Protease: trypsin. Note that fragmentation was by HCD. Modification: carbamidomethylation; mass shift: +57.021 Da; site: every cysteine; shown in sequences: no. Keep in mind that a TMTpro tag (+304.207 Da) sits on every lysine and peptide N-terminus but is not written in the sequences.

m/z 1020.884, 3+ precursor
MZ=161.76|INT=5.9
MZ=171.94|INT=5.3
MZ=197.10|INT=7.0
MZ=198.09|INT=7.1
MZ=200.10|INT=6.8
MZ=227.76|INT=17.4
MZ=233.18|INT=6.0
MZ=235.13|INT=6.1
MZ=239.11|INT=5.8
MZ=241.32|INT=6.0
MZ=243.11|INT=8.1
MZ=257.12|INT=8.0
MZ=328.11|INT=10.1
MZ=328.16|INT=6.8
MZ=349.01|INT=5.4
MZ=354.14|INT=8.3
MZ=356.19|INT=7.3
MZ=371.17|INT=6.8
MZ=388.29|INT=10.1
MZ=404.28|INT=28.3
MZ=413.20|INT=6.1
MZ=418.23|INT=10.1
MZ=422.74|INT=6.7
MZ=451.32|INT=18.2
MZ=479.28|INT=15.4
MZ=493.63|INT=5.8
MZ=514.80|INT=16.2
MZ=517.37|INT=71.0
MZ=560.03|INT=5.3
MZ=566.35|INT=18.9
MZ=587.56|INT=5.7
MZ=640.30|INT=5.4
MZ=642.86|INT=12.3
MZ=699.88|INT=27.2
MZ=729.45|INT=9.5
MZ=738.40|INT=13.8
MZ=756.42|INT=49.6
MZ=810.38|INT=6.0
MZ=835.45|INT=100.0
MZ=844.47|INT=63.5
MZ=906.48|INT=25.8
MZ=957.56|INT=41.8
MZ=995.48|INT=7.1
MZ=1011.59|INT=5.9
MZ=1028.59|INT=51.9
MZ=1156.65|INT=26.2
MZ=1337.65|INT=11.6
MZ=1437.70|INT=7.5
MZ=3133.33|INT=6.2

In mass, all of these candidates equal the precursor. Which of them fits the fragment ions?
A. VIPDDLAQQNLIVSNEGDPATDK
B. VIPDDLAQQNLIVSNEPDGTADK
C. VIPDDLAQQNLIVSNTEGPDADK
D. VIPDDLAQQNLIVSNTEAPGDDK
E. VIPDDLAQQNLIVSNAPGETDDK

The peptide is VIPDDLAQQNLIVSNTEAPGDDK (D). Series b and y, matched ions: 10 for A, 10 for B, 11 for C, 14 for D and 10 for E.

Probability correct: 99%
Ion assignments:
451.32: y1
566.35: y2
738.40: y4
835.45: y5
418.23: y5++
906.48: y6
1337.65: y10
404.28: b1
517.37: b2
729.45: b4
844.47: b5
957.56: b6
1028.59: b7
1156.65: b8
200.10: internal AQ
243.11: internal QN
257.12: internal QQ
328.11: internal PDD
328.16: internal AQQ
356.19: internal QNL
371.17: internal QQN
640.30: internal PDDLAQ